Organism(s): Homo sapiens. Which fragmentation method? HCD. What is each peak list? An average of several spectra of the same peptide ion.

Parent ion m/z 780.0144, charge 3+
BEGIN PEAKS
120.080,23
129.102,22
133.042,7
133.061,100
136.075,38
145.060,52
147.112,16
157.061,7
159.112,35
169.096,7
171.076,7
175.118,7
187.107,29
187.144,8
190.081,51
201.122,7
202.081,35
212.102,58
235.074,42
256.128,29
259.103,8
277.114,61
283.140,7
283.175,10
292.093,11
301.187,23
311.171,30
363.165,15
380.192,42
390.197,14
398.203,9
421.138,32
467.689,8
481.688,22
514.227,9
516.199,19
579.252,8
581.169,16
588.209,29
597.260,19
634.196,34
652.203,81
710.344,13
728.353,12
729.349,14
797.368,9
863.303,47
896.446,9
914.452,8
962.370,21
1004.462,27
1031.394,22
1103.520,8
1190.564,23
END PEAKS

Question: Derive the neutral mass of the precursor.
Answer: From (m/z − 1.00728) × 3 we get 2337.021 Da.

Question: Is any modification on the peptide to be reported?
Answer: Yes - oxidation on M1 and carbamidomethylation on C5.

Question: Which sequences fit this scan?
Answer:
  M(ox)SGEC(cam)APNVSVSVSTSHTTISGGG [99%]

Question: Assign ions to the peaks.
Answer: imm. C(cam) at 133.042, y2 at 133.061, SG internal at 145.060, VS-CO internal at 159.112, AP internal at 169.096, b2-CH4SO at 171.076, VS internal at 187.107, y3 at 190.081, IS internal at 201.122, SGG internal at 202.081, PN internal at 212.102, b2 at 235.074, y4-H2O at 259.103, y4 at 277.114, APN internal at 283.140, b3 at 292.093, PNV internal at 311.171, y5 at 390.197, PNVS internal at 398.203, b4 at 421.138, b5 at 581.169, b6-CH4SO at 588.209, b6-H2O at 634.196, b6 at 652.203, y8 at 729.349, b8 at 863.303, b9 at 962.370, y11 at 1004.462, b10-H2O at 1031.394, y12 at 1103.520, y13 at 1190.564

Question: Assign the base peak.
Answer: The peak at m/z 133.061 is the ion y2, which here means the last 2 residues (GG), charge 1+.

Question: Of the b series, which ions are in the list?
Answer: b2, b3, b4, b5, b6, b8 and b9.